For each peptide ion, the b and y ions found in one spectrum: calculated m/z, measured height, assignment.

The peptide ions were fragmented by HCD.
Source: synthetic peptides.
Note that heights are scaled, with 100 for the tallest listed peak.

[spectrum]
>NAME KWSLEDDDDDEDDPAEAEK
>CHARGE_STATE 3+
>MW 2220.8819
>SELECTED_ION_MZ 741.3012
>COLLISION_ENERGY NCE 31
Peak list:
147.113,34 y1
158.094,2 b2++
276.155,6 y2
315.182,7 b2
322.666,13 y6++
347.193,49 y3
380.180,7 y7++
402.214,8 b3
437.701,1 b7++
476.235,8 y4
495.214,3 b8++
502.214,21 y9++
515.298,9 b4
547.272,10 y5
552.728,3 b9++
610.241,2 b10++
617.241,1 y11++
644.325,100 y6
732.268,1 y13++
759.352,29 y7
789.782,2 y14++
789.789,2 b13++
838.316,1 b14++
874.379,43 y8
874.394,43 b7
938.356,2 b16++
989.421,13 b8
1003.421,8 y9
1104.448,14 b9
1118.448,4 y10
1219.475,22 b10
1233.475,1 y11
1348.502,1 y12
1348.518,1 b11
1463.529,1 y13
1463.544,1 b12
1578.571,2 b13

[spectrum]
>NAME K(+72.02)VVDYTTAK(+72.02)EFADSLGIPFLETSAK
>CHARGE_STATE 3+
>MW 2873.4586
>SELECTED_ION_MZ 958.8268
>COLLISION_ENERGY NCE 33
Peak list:
147.113,9 y1
218.150,7 y2
300.192,16 b2
305.182,5 y3
399.260,7 b3
406.230,16 y4
514.287,8 b4
535.272,12 y5
575.803,5 b9++
640.324,7 b10++
648.356,9 y6
677.350,11 b5
778.398,8 b6
795.425,5 y7
879.446,5 b7
892.477,100 y8
950.483,12 b8
1005.562,10 y9
1062.583,52 y10
1150.599,12 b9
1175.667,3 y11
1262.699,7 y12
1279.642,10 b10
1377.726,6 y13
1448.763,4 y14

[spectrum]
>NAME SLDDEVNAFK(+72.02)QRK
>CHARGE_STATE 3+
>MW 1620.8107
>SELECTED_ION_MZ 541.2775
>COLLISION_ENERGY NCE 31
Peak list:
147.113,10 y1
201.123,100 b2
303.214,3 y2
389.732,1 y5++
425.251,1 y6++
431.272,6 y3
482.272,6 y7++
531.806,6 y8++
596.328,6 y9++
631.389,8 y4
653.841,11 y10++
659.288,1 b6
711.355,37 y11++
738.360,10 b12++
767.897,1 y12++
778.457,9 y5
849.494,7 y6
963.537,14 y7
991.437,1 b9
1062.605,2 y8
1191.648,1 y9

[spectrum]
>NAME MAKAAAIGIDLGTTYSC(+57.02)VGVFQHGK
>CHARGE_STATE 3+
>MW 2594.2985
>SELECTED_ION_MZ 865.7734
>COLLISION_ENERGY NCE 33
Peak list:
147.113,10 y1
204.134,15 y2
331.180,2 b3
341.193,40 y3
358.198,5 y6++
469.252,18 y4
544.291,2 b6
559.774,5 y10++
616.320,68 y5
641.306,3 y11++
657.375,2 b7
691.830,9 y12++
715.389,12 y6
742.354,8 y13++
770.864,20 y14++
772.410,77 y7
827.406,28 y15++
871.478,30 y8
884.920,24 y16++
941.462,14 y17++
969.973,63 y18++
1026.515,33 y19++
1031.509,40 y9
1062.033,25 y20++
1097.552,28 y21++
1118.541,100 y10
1133.070,20 y22++
1281.604,74 y11
1382.652,58 y12
1483.700,37 y13
1540.721,100 y14
1653.805,21 y15
1768.832,31 y16
1881.916,3 y17
1938.938,7 y18

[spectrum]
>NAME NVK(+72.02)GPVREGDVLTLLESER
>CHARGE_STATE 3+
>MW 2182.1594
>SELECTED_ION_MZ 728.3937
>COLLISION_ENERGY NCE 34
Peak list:
175.119,22 y1
214.119,13 b2
304.162,2 y2
391.194,13 y3
414.235,21 b3
471.256,2 b4
520.236,16 y4
562.788,6 b10++
612.323,2 b11++
633.320,30 y5
668.865,1 b12++
746.404,21 y6
758.902,4 y13++
847.452,42 y7
856.963,22 y15++
885.473,94 y16++
960.536,18 y8
985.531,100 y17++
1009.543,4 b9
1035.066,3 y18++
1059.604,15 y9
1124.569,15 b10
1223.638,7 b11
1231.653,3 y11
1336.722,4 b12
1360.695,3 y12

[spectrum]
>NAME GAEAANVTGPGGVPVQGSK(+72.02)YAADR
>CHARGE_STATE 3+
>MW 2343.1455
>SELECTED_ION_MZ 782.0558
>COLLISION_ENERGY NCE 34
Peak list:
129.066,8 b2
175.119,25 y1
258.108,9 b3
290.146,6 y2
329.146,6 b4
361.183,11 y3
398.203,2 y6++
400.183,5 b5
432.220,21 y4
514.226,4 b6
534.259,7 y9++
595.283,34 y5
613.294,13 b7
632.320,27 y11++
714.342,2 b8
771.363,6 b9
787.402,3 y15++
795.400,11 y6
882.432,19 y7
939.453,77 y8
982.459,7 b12
1067.512,56 y9
1081.527,9 b13
1166.580,18 y10
1263.633,100 y11
1362.701,2 y12
1476.744,2 y14
1573.797,2 y15

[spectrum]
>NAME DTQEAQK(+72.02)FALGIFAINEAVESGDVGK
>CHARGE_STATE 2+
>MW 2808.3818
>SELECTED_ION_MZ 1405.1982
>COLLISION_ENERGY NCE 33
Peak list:
147.113,71 y1
204.134,51 y2
303.203,58 y3
474.183,44 b4
475.251,34 y5
545.220,56 b5
562.283,63 y6
691.326,100 y7
790.394,57 y8
861.431,66 y9
873.395,42 b7
1020.463,30 b8
1091.500,30 b9
1104.517,75 y11
1217.601,33 y12
1288.638,54 y13
1435.706,82 y14
1605.812,84 y16

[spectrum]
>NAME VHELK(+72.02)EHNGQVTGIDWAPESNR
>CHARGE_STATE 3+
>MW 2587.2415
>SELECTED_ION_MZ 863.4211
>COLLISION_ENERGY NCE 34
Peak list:
175.119,22 y1
237.135,80 b2
240.134,6 b4++
301.648,9 y5++
366.177,41 b3
376.194,15 y3
473.243,5 b7++
479.261,7 b4
505.237,6 y4
530.265,8 b8++
558.775,12 b9++
602.289,100 y5
622.805,58 b10++
623.297,32 y11++
672.339,16 b11++
672.831,9 y12++
673.326,52 y6
679.377,10 b5
722.863,5 b12++
751.373,15 b13++
807.915,4 b14++
808.420,13 b6
859.406,83 y7
865.429,14 b15++
890.922,5 y16++
945.479,6 b7
974.433,64 y8
1055.501,6 y18++
1059.522,5 b8
1087.517,20 y9
1116.543,4 b9
1144.538,46 y10
1176.564,14 y20++
1244.602,11 b10
1245.586,60 y11
1344.654,20 y12
1529.734,15 y14
1643.777,6 y15